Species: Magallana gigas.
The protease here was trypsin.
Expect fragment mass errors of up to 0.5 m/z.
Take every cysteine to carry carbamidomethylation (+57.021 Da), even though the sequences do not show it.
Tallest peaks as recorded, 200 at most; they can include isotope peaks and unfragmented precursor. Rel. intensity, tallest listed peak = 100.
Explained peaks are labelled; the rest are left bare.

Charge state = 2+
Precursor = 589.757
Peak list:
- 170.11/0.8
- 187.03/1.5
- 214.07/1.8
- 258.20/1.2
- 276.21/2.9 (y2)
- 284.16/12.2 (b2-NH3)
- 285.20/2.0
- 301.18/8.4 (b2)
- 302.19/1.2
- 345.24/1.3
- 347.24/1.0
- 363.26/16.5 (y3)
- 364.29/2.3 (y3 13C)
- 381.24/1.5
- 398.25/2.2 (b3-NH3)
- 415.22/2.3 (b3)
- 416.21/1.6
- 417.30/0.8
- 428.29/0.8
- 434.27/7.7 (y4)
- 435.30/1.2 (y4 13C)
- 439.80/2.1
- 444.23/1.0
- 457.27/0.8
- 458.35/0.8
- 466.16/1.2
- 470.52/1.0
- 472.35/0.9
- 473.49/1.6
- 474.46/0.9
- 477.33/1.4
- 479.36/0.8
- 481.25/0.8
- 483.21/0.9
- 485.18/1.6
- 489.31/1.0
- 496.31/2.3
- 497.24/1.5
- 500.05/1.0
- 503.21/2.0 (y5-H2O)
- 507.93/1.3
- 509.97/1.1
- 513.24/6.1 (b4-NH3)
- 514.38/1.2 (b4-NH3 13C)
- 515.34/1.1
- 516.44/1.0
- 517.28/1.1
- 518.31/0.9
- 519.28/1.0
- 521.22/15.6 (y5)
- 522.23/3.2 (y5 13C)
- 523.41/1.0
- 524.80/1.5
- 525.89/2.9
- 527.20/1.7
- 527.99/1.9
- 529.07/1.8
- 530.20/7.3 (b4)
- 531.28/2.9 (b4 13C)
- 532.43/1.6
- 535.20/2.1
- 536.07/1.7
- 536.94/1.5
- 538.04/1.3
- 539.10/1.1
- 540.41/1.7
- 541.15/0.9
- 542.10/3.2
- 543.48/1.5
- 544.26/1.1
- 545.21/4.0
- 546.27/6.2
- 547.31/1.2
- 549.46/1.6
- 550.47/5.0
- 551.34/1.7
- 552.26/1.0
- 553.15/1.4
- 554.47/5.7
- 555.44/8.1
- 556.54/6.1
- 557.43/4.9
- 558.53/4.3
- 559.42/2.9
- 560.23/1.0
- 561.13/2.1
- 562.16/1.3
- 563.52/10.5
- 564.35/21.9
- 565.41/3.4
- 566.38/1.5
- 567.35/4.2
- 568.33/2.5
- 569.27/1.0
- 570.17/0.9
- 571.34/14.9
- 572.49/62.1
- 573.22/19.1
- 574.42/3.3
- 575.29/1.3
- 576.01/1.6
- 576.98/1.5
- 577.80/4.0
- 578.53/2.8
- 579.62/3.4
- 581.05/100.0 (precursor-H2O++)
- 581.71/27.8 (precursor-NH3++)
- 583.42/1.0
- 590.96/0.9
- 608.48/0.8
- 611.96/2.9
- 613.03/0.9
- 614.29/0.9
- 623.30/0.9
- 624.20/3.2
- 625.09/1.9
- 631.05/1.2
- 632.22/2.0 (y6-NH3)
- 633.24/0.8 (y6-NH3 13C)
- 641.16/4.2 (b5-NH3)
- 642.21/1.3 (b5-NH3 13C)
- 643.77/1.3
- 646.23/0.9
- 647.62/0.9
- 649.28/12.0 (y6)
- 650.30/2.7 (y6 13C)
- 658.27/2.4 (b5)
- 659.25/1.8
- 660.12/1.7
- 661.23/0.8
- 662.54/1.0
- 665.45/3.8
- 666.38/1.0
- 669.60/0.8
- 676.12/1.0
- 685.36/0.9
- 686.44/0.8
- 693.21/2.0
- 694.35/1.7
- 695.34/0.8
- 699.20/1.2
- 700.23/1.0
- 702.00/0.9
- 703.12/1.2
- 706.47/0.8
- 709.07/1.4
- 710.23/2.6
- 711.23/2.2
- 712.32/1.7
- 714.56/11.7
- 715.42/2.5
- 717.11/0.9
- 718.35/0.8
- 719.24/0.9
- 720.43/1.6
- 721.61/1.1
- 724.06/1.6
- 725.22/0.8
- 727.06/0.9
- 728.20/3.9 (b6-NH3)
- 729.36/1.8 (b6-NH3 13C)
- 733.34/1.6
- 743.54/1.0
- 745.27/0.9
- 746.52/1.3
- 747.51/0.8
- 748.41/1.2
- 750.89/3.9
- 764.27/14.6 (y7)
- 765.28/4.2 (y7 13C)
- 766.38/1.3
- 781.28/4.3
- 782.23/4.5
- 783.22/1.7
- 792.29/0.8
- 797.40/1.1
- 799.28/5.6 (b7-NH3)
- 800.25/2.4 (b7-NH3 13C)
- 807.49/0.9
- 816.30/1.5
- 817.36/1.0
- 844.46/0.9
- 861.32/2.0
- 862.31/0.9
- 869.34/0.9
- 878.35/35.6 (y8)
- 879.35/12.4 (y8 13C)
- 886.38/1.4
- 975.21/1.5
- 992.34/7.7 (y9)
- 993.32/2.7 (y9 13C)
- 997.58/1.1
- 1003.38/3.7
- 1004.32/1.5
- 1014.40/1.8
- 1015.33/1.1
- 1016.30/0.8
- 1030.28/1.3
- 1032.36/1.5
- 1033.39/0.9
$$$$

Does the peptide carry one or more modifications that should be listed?
No reportable modification.

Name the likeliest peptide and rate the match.
WNNDQSASEK [99%]

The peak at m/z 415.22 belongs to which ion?
That's b3 at m/z 415.22, in other words the first 3 residues (WNN), charge 1+.

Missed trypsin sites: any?
No missed sites.